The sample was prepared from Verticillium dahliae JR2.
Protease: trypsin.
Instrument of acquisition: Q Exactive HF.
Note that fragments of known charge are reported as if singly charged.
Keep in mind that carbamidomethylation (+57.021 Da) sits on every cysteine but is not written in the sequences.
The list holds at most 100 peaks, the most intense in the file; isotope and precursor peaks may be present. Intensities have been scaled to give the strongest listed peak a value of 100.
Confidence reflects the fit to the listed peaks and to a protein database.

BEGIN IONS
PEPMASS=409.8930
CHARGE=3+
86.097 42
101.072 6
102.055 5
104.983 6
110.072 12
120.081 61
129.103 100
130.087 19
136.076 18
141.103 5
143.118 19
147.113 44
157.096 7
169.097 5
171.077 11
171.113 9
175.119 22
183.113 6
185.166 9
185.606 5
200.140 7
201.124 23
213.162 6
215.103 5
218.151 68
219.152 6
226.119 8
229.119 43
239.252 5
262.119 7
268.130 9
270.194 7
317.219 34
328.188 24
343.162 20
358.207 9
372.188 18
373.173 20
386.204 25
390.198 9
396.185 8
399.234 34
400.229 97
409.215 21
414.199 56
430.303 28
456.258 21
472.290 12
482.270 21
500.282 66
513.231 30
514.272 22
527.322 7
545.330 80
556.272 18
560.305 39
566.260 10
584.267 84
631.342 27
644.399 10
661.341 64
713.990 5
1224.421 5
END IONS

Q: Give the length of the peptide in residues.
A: 11 residues long.

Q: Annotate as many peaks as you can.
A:
- 147.113: y1 +K
- 390.198: y3 +QD
- 560.305: y5 +GL
- 631.342: y6 +A
- 270.194: b2 +RL
- 399.234: b3 +E
- 500.282: b4 +T
- 129.103: y1-H2O
- 130.087: y1-NH3
- 372.188: y3-H2O
- 373.173: y3-NH3
- 482.270: b4-H2O
- 472.290: a4
- 226.119: PAG internal
- 414.199: GLQD internal
- 86.097: immonium L/I
- 101.072: immonium Q
- 102.055: immonium E

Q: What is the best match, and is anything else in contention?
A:
* RLETPAGLQDK (confidence 99%)

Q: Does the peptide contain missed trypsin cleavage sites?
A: 1 found, after R1.

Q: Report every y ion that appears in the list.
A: y1, y3, y5 and y6.

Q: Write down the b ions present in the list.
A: b2, b3 and b4.

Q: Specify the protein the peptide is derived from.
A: Phosphoacetylglucosamine mutase (BJF96_g8476, A0AA45AIW7), residues 474 to 484; it is shared, with other genes numbering 1.